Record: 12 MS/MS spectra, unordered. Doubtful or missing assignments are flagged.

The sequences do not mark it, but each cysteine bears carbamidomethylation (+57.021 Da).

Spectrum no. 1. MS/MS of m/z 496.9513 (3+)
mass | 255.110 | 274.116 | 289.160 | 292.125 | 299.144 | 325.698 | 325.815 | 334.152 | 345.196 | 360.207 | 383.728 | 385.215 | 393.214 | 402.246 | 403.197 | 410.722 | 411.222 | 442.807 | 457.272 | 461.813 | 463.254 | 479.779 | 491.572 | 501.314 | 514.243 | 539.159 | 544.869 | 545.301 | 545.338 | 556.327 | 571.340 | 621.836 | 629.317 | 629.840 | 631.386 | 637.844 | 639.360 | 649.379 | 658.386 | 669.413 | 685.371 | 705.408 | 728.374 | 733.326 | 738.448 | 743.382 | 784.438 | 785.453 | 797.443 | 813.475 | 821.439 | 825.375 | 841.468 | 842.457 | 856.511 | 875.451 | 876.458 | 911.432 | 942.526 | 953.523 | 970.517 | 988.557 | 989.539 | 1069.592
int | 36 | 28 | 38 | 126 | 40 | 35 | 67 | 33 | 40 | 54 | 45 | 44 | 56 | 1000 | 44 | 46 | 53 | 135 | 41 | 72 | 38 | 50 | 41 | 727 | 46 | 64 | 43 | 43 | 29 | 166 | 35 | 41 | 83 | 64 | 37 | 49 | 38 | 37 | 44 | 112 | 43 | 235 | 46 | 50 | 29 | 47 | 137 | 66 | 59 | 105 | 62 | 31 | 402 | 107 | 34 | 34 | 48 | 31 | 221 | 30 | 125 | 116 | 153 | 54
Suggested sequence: VLK(+86.04)EIDGFVLNR
Certainty: toss-up
Not ruled out: none in contention
Measured neutral mass: 1487.832 Da
Ions assigned:
  289.160 y2
  383.728 b6-H2O^2
  385.215 y3-NH3
  402.246 y3
  410.722 y7^2
  501.314 y4
  556.327 b4
  629.840 y10-H2O^2
  669.413 b5
  705.408 y6
  784.438 b6
  813.475 a7
  841.468 b7
  970.517 b8-H2O
  1069.592 b9-H2O

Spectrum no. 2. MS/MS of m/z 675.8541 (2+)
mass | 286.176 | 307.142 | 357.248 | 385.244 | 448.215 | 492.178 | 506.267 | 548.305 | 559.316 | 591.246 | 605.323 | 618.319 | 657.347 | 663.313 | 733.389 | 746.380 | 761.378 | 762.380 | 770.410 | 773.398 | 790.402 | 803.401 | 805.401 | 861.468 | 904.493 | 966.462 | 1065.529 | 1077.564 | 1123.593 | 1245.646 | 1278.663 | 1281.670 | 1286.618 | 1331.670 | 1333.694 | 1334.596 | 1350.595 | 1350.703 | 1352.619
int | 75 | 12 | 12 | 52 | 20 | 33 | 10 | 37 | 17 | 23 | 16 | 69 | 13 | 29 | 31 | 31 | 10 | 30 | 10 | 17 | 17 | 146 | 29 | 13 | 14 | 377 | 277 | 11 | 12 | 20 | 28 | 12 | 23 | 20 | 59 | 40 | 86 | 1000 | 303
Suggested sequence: AK(+86.04)VYGQGLSEGR
Certainty: very likely
Not ruled out: none in contention
Measured neutral mass: 1349.694 Da
Ions assigned:
  286.176 b2
  357.248 a3
  385.244 b3
  448.215 y4
  548.305 b4
  605.323 b5
  618.319 y6
  733.389 b6
  746.380 y7
  790.402 b7
  803.401 y8
  966.462 y9
  1065.529 y10
  1350.703 precursor

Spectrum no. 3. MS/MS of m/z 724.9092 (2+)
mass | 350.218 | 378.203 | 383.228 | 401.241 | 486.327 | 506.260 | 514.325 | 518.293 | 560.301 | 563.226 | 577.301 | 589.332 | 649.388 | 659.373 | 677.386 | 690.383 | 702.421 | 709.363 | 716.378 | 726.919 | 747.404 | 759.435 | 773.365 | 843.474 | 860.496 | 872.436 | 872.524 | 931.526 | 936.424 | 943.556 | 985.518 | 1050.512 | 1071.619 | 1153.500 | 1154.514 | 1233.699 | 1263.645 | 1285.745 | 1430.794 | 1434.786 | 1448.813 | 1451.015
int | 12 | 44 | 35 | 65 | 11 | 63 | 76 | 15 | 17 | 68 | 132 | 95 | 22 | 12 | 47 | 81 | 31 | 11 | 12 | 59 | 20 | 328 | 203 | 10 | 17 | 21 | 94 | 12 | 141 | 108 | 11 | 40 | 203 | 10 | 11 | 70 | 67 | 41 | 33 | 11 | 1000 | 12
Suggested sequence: YK(+86.04)QAIGIALETR
Certainty: very likely
Not ruled out: none in contention
Measured neutral mass: 1447.804 Da
Ions assigned:
  378.203 b2
  506.260 b3
  518.293 y4
  577.301 b4
  589.332 y5
  690.383 b5
  702.421 y6
  747.404 b6
  759.435 y7
  843.474 b7-NH3
  860.496 b7
  872.524 y8
  931.526 b8
  943.556 y9
  1071.619 y10
  1285.745 y11
  1448.813 precursor

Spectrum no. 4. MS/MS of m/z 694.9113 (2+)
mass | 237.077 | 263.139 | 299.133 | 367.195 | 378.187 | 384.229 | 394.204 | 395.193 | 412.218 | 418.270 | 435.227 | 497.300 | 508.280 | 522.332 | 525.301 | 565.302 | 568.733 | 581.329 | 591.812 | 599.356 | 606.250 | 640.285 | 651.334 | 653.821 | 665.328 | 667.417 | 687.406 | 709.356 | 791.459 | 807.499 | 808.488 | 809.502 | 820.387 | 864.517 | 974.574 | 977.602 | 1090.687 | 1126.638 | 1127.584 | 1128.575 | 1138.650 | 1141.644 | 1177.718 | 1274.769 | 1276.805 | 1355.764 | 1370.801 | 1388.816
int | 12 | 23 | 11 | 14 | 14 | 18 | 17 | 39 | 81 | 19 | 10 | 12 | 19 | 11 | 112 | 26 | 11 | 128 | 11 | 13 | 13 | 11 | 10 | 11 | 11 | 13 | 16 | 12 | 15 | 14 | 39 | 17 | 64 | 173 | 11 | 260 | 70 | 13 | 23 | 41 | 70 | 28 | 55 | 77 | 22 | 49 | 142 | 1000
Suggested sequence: NPSLLGILYGK(+86.04)K
Certainty: very likely
Not ruled out: none in contention
Measured neutral mass: 1387.808 Da
Ions assigned:
  299.133 b3
  394.204 b4-H2O
  395.193 b4-NH3
  412.218 b4
  418.270 y3
  435.227 int YGK(+86.04)
  508.280 b5-NH3
  525.301 b5
  565.302 b6-NH3
  581.329 y4
  791.459 b8-NH3
  807.499 y6
  808.488 b8
  864.517 y7
  977.602 y8
  1090.687 y9
  1177.718 y10
  1274.769 y11
  1388.816 precursor

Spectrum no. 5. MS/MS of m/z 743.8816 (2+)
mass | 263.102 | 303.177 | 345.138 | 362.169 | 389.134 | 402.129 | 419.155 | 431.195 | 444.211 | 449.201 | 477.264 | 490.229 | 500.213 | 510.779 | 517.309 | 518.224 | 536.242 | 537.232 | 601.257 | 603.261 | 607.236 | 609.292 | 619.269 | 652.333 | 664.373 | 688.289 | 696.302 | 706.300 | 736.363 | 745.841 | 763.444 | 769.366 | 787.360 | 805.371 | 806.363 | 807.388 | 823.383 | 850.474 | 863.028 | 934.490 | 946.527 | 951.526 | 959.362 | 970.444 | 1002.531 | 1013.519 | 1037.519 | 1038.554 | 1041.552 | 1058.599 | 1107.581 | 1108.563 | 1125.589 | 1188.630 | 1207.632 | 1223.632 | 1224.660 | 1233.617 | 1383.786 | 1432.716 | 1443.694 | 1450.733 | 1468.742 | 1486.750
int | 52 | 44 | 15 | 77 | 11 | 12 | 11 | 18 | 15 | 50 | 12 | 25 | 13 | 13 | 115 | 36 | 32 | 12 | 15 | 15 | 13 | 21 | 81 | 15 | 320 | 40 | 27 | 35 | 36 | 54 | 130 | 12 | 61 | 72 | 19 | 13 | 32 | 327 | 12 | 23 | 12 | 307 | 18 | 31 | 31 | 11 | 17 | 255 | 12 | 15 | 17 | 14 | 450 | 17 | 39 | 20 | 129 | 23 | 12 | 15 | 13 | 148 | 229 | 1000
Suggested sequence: FDVSSTSVFK(+86.04)QR
Certainty: very likely
Not ruled out: none in contention
Measured neutral mass: 1485.749 Da
Ions assigned:
  263.102 b2
  303.177 y2
  362.169 b3
  431.195 b4-H2O
  449.201 b4
  510.779 y8-H2O^2
  517.309 y3
  518.224 b5-H2O
  536.242 b5
  619.269 b6-H2O
  664.373 y4
  706.300 b7-H2O
  763.444 y5
  805.371 b8-H2O
  823.383 b8
  850.474 y6
  934.490 y7-NH3
  951.526 y7
  970.444 b9
  1038.554 y8
  1107.581 y9-H2O
  1108.563 y9-NH3
  1125.589 y9
  1207.632 y10-NH3
  1224.660 y10
  1486.750 precursor

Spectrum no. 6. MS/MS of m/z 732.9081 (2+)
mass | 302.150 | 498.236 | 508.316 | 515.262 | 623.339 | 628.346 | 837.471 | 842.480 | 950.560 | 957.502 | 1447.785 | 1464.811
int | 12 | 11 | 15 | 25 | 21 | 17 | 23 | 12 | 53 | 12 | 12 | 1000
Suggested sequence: PGFNVLK(+86.04)DFTLK
Certainty: toss-up
Not ruled out: none in contention
Measured neutral mass: 1463.802 Da
Ions assigned:
  302.150 b3
  498.236 b5-NH3
  508.316 y4
  515.262 b5
  623.339 y5
  628.346 b6
  837.471 y6
  842.480 b7
  950.560 y7
  957.502 b8
  1464.811 precursor

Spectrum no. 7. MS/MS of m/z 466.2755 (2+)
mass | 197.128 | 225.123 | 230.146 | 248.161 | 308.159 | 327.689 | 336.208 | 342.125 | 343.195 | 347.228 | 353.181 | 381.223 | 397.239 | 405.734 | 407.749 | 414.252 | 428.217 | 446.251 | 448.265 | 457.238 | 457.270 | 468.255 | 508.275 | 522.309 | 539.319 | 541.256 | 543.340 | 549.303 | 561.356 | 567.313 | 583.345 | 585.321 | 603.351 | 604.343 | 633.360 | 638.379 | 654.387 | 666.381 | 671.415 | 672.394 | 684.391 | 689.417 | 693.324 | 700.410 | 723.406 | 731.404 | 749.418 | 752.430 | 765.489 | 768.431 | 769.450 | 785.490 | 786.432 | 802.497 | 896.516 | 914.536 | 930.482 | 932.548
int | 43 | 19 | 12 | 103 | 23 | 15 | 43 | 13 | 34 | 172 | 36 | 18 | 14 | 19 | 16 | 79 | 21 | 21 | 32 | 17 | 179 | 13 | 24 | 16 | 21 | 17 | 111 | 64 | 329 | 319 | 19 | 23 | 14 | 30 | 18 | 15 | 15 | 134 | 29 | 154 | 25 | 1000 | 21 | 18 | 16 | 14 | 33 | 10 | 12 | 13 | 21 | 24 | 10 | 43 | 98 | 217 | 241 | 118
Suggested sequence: EIQK(+86.04)VTK
Certainty: very likely
Not ruled out: none in contention
Measured neutral mass: 930.536 Da
Ions assigned:
  225.123 b2-H2O
  230.146 y2-H2O
  248.161 y2
  336.208 y5-H2O^2
  343.195 a3
  347.228 y3
  353.181 b3-H2O
  457.270 precursor-H2O^2
  561.356 y4
  567.313 b4-H2O
  585.321 b4
  666.381 b5-H2O
  672.394 y5-NH3
  684.391 b5
  689.417 y5
  802.497 y6

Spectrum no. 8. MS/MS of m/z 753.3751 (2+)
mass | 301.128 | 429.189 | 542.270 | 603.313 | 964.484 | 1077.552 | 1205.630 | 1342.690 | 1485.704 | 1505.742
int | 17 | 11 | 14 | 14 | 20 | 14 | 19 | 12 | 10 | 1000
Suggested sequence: YHQIGSGK(+86.04)CEIK
Certainty: long shot
Not ruled out: none in contention
Measured neutral mass: 1504.736 Da
Ions assigned:
  301.128 b2
  429.189 b3
  542.270 b4
  603.313 y10^2
  964.484 y8
  1077.552 y9
  1205.630 y10
  1342.690 y11
  1505.742 precursor

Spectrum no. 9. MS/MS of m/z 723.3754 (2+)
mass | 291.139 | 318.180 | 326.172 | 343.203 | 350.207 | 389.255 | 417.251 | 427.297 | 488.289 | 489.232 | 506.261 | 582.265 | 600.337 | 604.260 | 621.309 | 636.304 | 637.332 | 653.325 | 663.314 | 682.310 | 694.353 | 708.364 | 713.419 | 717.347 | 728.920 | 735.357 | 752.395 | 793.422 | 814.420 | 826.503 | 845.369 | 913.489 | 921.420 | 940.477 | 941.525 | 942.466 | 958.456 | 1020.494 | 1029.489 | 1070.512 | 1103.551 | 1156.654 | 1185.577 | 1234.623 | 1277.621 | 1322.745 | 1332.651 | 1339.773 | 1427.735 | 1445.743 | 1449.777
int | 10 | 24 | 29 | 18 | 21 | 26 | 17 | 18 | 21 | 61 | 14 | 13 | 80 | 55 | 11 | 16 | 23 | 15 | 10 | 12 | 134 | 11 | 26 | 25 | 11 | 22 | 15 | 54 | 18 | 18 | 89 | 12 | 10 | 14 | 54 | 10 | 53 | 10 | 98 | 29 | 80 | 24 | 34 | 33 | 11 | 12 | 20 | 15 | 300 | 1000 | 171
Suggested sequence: QK(+86.04)YFVGYLGER
Certainty: very likely
Not ruled out: none in contention
Measured neutral mass: 1444.736 Da
Ions assigned:
  326.172 b2-NH3
  343.203 b2
  489.232 b3-NH3
  506.261 b3
  636.304 b4-NH3
  637.332 y5
  653.325 b4
  694.353 y6
  752.395 b5
  793.422 y7
  940.477 y8
  1103.551 y9
  1445.743 precursor

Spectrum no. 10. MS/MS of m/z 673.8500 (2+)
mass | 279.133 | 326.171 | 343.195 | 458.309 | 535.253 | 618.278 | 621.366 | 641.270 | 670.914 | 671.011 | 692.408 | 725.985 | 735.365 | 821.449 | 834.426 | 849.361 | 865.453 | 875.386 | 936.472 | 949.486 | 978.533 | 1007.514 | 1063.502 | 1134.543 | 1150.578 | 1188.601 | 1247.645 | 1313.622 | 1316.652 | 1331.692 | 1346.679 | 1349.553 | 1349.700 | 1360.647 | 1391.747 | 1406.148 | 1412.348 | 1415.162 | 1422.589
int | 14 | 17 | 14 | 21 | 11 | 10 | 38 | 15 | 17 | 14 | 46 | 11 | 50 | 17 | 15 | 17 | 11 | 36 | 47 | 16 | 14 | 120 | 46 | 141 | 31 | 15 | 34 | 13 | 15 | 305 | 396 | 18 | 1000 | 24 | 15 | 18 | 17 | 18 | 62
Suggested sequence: VIADNVK(+72.02)DWSK
Certainty: long shot
Not ruled out: none in contention
Measured neutral mass: 1345.685 Da
Ions assigned:
  535.253 y4
  735.365 y5
  834.426 y6
  1063.502 y8
  1134.543 y9
  1247.645 y10

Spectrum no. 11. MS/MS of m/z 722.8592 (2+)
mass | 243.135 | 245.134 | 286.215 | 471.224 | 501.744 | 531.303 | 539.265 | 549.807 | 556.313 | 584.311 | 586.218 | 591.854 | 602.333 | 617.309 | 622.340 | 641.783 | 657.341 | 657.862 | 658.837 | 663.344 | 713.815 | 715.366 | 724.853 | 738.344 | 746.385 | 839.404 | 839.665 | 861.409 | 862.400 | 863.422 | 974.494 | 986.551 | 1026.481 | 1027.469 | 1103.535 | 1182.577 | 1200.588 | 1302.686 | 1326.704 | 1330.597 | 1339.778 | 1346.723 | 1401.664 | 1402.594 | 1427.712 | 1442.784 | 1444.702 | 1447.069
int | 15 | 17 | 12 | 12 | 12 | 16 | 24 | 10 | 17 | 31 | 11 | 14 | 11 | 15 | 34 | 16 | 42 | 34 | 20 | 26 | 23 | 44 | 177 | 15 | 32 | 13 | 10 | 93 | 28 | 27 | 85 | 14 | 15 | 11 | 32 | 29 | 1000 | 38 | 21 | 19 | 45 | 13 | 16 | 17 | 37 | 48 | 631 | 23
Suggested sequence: MLPEIDQNK(+86.04)DR
Certainty: very likely
Not ruled out: none in contention
Measured neutral mass: 1443.704 Da
Ions assigned:
  243.135 int EI
  245.134 b2
  471.224 b4
  584.311 b5
  657.341 y10^2
  746.385 y5
  861.409 y6
  974.494 y7
  1103.535 y8
  1182.577 y9-H2O
  1200.588 y9

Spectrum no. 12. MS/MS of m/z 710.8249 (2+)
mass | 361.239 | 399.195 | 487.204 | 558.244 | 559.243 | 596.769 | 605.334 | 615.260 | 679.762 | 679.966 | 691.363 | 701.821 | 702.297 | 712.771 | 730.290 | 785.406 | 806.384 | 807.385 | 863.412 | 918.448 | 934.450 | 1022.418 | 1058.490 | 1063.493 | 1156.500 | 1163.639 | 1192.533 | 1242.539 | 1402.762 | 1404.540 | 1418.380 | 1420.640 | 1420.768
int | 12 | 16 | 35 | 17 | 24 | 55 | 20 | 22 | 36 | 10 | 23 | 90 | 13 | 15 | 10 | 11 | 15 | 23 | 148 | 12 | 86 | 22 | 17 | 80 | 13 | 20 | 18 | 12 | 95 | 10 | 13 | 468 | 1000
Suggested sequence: DLEEAGDSGADK(+86.04)K
Certainty: likely
Not ruled out: DLEEAGDSGADKK(+86.04), long shot
Same sequence; the site is what is uncertain.
Measured neutral mass: 1419.635 Da
Ions assigned (best match):
  487.204 b4
  558.244 b5
  596.769 y11^2
  615.260 b6
  691.363 y6
  701.821 precursor-H2O^2
  702.297 a7
  730.290 b7
  806.384 y7
  863.412 y8
  934.450 y9
  1063.493 y10
  1192.533 y11
  1420.640 precursor

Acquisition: The sample derives from Mus musculus. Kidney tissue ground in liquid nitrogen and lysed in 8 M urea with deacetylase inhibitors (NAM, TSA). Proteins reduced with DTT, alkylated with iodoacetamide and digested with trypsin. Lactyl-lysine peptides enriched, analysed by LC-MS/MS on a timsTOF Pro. The enzyme used for digestion was trypsin. Mass spectrometer: timsTOF Pro. These are deconvoluted peaks, so an ion of higher charge, the precursor included, can appear at its 1+ m/z.